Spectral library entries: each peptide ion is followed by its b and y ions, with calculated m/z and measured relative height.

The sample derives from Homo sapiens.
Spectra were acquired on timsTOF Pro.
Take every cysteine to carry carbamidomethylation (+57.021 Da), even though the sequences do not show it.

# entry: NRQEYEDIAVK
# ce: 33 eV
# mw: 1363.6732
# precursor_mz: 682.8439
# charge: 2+
mass Abundance assignment
246.181 100 y(2)
430.302 47 y(4)
528.253 57 b(4)
545.329 51 y(5)
691.316 52 b(5)
935.385 57 b(7)
1119.506 58 b(9)
1218.575 34 b(10)
//

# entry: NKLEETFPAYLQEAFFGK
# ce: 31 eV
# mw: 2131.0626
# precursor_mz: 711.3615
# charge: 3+
mass Abundance assignment
413.708 50 y(7)++
431.719 100 b(7)++
470.250 69 y(8)++
480.245 62 b(8)++
485.272 50 b(4)
498.271 99 y(4)
569.308 24 y(5)
698.351 47 y(6)
715.362 70 b(6)
782.388 47 b(13)++
826.409 24 y(7)
862.430 40 b(7)
939.493 62 y(8)
945.470 47 y(16)++
1030.520 37 b(9)
//

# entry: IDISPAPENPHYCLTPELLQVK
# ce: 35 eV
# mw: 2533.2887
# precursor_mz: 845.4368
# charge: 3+
mass Abundance assignment
229.118 77 b(2)
342.202 60 b(3)
429.234 100 b(4)
487.324 34 y(4)
526.287 40 b(5)
597.324 33 b(6)
600.408 80 y(5)
682.368 42 y(11)++
729.451 42 y(6)
747.838 38 b(13)++
799.424 49 y(13)++
826.503 52 y(7)
856.445 53 y(14)++
920.967 42 y(15)++
927.551 26 y(8)
967.951 31 b(17)++
969.493 52 y(16)++
1005.012 60 y(17)++
1024.493 32 b(18)++
1040.635 25 y(9)
1053.538 60 y(18)++
1097.054 66 y(19)++
1145.065 47 b(20)++
1211.110 45 y(21)++
//

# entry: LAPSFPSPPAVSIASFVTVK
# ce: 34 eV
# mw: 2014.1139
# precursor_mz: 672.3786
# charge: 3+
mass Abundance assignment
282.181 100 b(3)
347.229 62 y(3)
476.279 38 y(9)++
516.282 10 b(5)
593.366 83 y(5)
658.385 84 y(13)++
680.398 71 y(6)
700.366 61 b(7)
751.435 99 y(7)
797.419 17 b(8)
864.519 49 y(8)
916.004 68 y(18)++
951.522 83 y(19)++
951.551 42 y(9)
965.509 39 b(10)
1050.619 34 y(10)
1064.578 49 b(11)
1151.609 63 b(12)
//

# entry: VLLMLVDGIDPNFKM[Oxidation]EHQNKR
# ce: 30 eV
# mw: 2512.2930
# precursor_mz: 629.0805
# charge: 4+
mass Abundance assignment
213.160 89 b(2)
326.244 78 b(3)
341.691 99 y(5)++
406.212 56 y(6)++
417.257 50 y(3)
457.284 7 b(4)
479.730 80 y(7)++
543.777 58 y(8)++
545.315 71 y(4)
570.368 45 b(5)
617.311 49 y(9)++
682.374 99 y(5)
722.859 92 y(11)++
780.373 78 y(12)++
784.464 50 b(7)
811.417 69 y(6)
836.915 82 y(13)++
865.426 47 y(14)++
922.939 87 y(15)++
958.452 50 y(7)
972.473 100 y(16)++
1029.015 52 y(17)++
1086.547 42 y(8)
1094.536 8 y(18)++
//

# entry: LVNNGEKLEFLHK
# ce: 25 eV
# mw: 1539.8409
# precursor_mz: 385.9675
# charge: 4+
mass Abundance assignment
284.172 71 y(2)
327.203 64 b(3)
397.256 63 y(3)
544.324 75 y(4)
550.809 100 y(9)++
627.310 49 b(6)
673.367 88 y(5)
786.451 79 y(6)
//